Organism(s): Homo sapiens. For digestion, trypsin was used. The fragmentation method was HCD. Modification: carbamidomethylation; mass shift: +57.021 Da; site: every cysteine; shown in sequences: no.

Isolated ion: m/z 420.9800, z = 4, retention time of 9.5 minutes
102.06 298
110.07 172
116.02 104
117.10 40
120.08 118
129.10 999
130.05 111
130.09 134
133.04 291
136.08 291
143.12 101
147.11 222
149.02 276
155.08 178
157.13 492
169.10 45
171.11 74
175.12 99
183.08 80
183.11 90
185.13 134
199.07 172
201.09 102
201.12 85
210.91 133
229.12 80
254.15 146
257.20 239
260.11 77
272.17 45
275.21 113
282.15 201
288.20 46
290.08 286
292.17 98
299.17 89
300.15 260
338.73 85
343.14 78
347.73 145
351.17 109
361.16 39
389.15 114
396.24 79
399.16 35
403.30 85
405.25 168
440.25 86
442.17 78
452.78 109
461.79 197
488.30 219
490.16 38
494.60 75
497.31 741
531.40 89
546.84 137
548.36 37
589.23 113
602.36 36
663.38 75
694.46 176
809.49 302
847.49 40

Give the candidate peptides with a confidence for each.
EAVCEVALDYKKKK [99%]

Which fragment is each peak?
y1-H2O at 129.10; y8++ at 497.31; AL-CO internal at 157.13; y6 at 809.49; a1 at 102.06; imm. C(cam) at 133.04; imm. Y at 136.08; CE internal at 290.08; b3 at 300.15; y2-H2O at 257.20; y1 at 147.11; y8-H2O++ at 488.30; b3-H2O at 282.15; y7++ at 461.79; y5 at 694.46; y6++ at 405.25; y5++ at 347.73; y9++ at 546.84; AL internal at 185.13; y1-NH3 at 130.09; VCE internal at 389.15; b5 at 589.23; y2 at 275.21; y7-H2O++ at 452.78; b2 at 201.09; AV-CO internal at 143.12; YK internal at 292.17; y4 at 531.40; y3 at 403.30; EV-CO internal at 201.12; EV internal at 229.12; b2-H2O at 183.08; y6-H2O++ at 396.24; b4-H2O at 442.17; VC internal at 260.11; AV internal at 171.11; YKKK internal at 548.36; y10-H2O++ at 602.36

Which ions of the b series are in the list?
b2, b3 and b5.

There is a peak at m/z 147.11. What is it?
The peak at m/z 147.11 is the ion y1, which here means the last residue (K), charge 1+.

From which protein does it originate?
Spectrin beta chain, non-erythrocytic 1 (SPTBN1, Q01082), residues 2259 to 2272.